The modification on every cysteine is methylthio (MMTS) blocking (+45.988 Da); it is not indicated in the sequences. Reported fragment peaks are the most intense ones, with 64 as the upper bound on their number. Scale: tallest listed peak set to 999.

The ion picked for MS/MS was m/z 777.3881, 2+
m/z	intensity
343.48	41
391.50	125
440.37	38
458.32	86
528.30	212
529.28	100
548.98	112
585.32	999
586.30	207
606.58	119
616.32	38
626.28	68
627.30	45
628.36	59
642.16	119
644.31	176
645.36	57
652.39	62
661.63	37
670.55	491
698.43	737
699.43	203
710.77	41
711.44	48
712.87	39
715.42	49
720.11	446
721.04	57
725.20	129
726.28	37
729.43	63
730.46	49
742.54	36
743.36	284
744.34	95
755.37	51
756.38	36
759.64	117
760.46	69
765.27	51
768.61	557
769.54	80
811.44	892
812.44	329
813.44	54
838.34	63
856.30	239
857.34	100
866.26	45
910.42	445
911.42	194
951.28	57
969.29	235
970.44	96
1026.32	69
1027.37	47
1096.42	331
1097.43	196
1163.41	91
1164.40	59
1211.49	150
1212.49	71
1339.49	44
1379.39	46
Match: DVGADWVILGHSER (confidence 0.99)
Modifications: none | Molecular formula: C68H104N20O22 | Calculated monoisotopic mass: 1552.7634 Da | Precursor error: -1.1 ppm | Backbone bonds with an ion: 11 of 13 | Species: Bemisia tabaci | Neutral mass: 1552.762 Da | Order not fixed by the main ion series: S12-R14
Annotated peaks:
- y4, 528.30
- y5, 585.32
- y6, 698.43
- y7, 811.44
- y8, 910.42
- y9, 1096.42
- y9 2+, 548.98
- y10, 1211.49
- y10 2+, 606.58
- y11 2+, 642.16
- y12 2+, 670.55
- y13 2+, 720.11
- b5, 458.32
- b6, 644.31
- b7, 743.36
- b8, 856.30
- b9, 969.29
- b11, 1163.41
- b5-H2O, 440.37
- b6-H2O, 626.28
- b7-H2O, 725.20
- b8-H2O, 838.34
- a6, 616.32
- a7, 715.42
- precursor-H2O 2+, 768.61
- y4 isotope, 529.28
- y5 isotope, 586.30
- b6 isotope, 645.36
- y6 isotope, 699.43
- b7-H2O isotope, 726.28
- b7 isotope, 744.34
- y7 isotope, 812.44
- b8 isotope, 857.34
- y8 isotope, 911.42
- b9 isotope, 970.44
- y9 isotope, 1097.43
- b11 isotope, 1164.40
- y10 isotope, 1212.49

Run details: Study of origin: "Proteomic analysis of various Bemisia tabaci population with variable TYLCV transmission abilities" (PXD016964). The sample originates from Bemisia tabaci. Sample conditions: material: whole adult insects; medium: cotton seedlings. Proteolysis: trypsin. Mass spectrometer: LTQ Orbitrap Velos. Fragment m/z values are accurate only to about 0.5.